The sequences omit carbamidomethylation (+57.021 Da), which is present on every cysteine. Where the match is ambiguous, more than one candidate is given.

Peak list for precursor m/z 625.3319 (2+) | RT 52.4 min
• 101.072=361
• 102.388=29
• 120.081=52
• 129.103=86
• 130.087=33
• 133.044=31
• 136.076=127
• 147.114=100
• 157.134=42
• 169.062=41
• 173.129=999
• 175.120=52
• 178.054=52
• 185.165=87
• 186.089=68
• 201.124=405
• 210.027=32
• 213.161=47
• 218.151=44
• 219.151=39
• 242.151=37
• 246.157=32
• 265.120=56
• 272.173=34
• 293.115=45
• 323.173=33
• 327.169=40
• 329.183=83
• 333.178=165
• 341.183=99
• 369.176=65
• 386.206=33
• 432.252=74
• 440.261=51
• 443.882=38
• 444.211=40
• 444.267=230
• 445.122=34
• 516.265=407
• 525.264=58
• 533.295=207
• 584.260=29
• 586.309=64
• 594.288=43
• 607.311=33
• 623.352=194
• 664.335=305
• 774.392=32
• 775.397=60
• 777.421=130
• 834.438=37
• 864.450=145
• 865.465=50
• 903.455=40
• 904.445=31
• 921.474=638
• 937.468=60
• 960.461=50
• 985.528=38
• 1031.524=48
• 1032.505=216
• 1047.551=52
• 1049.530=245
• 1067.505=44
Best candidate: SLQGSIMTVGEK (highly likely)
Formula: C52H92N14O19S | Bonds covered: 9 of 11 | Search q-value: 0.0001 | Specificity: one end was not made by the enzyme | Order not shown by the fragments: S1-L2, G10-E11
Peaks accounted for: y1 = 147.11, y3 = 333.18, y4 = 432.25, y5 = 533.30, y6 = 664.34, y7 = 777.42, y8 = 864.45, y9 = 921.47, y10 = 1049.53, b2 = 201.12, b3 = 329.18, b4 = 386.21, y1-H2O = 129.10, y1-NH3 = 130.09, y5-NH3 = 516.27, y9-H2O = 903.46, y9-NH3 = 904.45, y10-H2O = 1031.52, y10-NH3 = 1032.51, b4-NH3 = 369.18, a2 = 173.13, int QG = 186.09, int LQ = 242.15, Q immonium = 101.07

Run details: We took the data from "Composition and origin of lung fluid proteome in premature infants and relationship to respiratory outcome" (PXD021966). Origin (species): Homo sapiens. The sample: material: tracheal aspirate; clinical group: intubated premature infant with lung injury. Proteolysis was carried out with trypsin. Instrument used: Q Exactive. Fragmentation used: HCD.